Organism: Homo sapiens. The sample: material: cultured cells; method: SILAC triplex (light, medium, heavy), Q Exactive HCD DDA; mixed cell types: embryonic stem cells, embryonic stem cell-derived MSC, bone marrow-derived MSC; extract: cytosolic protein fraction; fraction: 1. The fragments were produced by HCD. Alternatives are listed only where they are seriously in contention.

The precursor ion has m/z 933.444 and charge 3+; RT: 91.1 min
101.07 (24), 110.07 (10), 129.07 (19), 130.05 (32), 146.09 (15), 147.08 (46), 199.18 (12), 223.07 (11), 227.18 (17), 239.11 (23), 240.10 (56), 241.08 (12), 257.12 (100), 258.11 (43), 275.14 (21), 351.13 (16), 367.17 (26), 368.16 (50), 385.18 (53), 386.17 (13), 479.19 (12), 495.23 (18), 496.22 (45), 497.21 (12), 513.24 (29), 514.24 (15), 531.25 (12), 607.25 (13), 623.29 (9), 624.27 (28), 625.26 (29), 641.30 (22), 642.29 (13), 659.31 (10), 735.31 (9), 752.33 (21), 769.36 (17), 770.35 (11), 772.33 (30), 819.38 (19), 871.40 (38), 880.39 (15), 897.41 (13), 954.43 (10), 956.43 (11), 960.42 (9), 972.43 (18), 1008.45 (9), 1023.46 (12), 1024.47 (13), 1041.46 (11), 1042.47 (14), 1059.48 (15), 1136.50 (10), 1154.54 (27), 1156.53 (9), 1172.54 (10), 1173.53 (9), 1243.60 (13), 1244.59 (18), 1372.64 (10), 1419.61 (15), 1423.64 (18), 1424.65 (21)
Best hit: TQHEEFVTSLAQQQQQQQQQQQQ
Confidence: 99%
Competing matches: -
Modified residues: none; Formula: C115H180N38O44; Share of listed intensity explained: 62%; Bonds covered: 13 of 22; Taxon: Homo sapiens; Observed mass: 2797.310 Da; Order not shown by the fragments: T1-H3
Fragment annotation:
ion	m/z
imm(Q)	101.07
imm(H)	110.07
y1-H2O	129.07
y1-NH3	130.05
y1	147.08
b4-NH3++	240.10
y2-H2O	257.12
y2-NH3	258.11
y2	275.14
b3	367.17
y3-H2O	385.18
y3-NH3	386.17
b4-NH3	479.19
b4	496.22
y4-H2O	513.24
y4-NH3	514.24
y4	531.25
b5-H2O	607.25
b5	625.26
y5-NH3	642.29
y5	659.31
y6-NH3	770.35
b6	772.33
b7	871.40
b8-H2O	954.43
b8	972.43
b9-H2O	1041.46
b9-H2O M+1	1042.47
b9	1059.48
b10-H2O	1154.54
b10	1172.54
b11	1243.60